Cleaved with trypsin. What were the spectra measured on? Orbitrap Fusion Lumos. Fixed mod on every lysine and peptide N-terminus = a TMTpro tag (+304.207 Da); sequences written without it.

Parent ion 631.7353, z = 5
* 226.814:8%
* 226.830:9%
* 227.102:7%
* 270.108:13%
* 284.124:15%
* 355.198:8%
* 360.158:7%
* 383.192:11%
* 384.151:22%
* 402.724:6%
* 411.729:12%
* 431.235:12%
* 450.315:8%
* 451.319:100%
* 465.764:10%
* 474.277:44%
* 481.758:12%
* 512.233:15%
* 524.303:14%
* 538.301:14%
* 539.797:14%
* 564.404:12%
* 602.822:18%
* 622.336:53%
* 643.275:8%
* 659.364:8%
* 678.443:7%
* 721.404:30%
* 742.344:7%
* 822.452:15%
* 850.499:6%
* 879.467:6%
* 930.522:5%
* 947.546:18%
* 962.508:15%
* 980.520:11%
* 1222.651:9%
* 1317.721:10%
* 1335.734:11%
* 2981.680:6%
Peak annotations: y1+ = 451.319, y2+ = 564.404, y3+ = 678.443, y5+ = 850.499, y6+ = 947.546, y6++ = 474.277, y7++ = 539.797, b3+ = 622.336, b4+ = 721.404, b5+ = 822.452, b6+ = 879.467, b7+ = 980.520, b9+ = 1222.651, b10+ = 1335.734, y6-NH3+ = 930.522, y6-NH3++ = 465.764, b7-H2O+ = 962.508, b10-H2O+ = 1317.721, internal-PE = 227.102, internal-PGD = 270.108, internal-PEG = 284.124, internal-VEM = 360.158, internal-PEGV = 383.192, internal-PGDN = 384.151, internal-PEGVE = 512.233, internal-PEGVEM = 643.275
Best hit: TTDVTGTIELPEGVEMVMPGDNIK
Chance of being right: 99%
Modified residues: only the fixed ones
Calculated mass: 3153.6434 Da
Error: -1.1 ppm
Share of listed intensity explained: 77%
Bonds covered: 13 of 23
Observed mass: 3153.640 Da
Residues the ladder does not order: T1-D3, I8-E9, P11-V17, G20-D21